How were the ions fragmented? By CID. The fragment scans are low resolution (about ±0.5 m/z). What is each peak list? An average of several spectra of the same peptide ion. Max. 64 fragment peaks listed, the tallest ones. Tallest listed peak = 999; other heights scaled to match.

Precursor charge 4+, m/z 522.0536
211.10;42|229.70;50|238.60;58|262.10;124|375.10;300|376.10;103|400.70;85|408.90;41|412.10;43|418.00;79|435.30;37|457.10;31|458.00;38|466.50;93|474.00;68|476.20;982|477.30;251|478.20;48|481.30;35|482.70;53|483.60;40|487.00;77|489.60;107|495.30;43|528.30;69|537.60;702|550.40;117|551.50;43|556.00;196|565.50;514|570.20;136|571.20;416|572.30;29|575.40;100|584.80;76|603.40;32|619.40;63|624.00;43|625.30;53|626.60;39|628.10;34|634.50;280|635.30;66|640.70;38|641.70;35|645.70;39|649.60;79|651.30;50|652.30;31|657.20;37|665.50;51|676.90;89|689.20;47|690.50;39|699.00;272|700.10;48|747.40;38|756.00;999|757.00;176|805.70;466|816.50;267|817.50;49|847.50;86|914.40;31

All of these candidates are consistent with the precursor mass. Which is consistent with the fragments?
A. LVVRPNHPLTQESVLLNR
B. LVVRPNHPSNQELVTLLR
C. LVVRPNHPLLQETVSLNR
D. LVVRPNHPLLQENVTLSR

D.

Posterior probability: 99%
Matched peaks:
  262.10 y2
  375.10 y3
  476.20 y4
  575.40 y5
  565.50 b5
  816.50 b7
  570.20 b10^2+
  634.50 b11^2+
  699.00 b12^2+
  466.50 b12^3+
  756.00 b13^2+
  805.70 b14^2+
  537.60 b14^3+
  571.20 b15^3+
  376.10 y3 M+1
  477.30 y4 M+1
  817.50 b7 M+1